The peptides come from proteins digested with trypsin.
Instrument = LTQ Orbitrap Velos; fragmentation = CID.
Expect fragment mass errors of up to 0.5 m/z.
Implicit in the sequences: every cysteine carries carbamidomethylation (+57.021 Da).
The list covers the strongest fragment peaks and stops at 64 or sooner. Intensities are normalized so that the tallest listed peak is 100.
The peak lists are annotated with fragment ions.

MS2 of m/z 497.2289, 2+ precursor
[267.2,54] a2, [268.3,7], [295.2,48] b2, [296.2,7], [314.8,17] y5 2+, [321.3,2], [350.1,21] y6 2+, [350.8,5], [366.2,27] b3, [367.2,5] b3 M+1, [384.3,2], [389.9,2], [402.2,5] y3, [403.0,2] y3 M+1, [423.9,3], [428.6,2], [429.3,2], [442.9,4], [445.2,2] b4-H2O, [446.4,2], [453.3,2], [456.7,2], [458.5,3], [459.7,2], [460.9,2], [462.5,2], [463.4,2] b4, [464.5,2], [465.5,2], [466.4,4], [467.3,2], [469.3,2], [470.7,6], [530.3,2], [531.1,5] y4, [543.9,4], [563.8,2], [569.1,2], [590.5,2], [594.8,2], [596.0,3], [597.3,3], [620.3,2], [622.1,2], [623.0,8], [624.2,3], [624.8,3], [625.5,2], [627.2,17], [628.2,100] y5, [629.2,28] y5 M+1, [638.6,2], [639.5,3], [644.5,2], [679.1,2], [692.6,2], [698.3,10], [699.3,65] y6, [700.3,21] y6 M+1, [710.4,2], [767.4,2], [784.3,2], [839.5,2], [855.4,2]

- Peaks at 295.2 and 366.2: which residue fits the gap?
  For a gap of 71.0, the match is alanine (A), with residue mass 71.0.

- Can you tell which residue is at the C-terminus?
  Residue: arginine (R).

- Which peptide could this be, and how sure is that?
    FFAPECGR(+10.01), probability 99%

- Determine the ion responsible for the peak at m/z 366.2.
  At m/z 366.2 the ion is b3, which denotes the first 3 residues (FFA), charge 1+.

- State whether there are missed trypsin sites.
  No site was missed.

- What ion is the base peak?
  That peak, m/z 628.2, is y5: the last 5 residues (PECGR), charge 1+.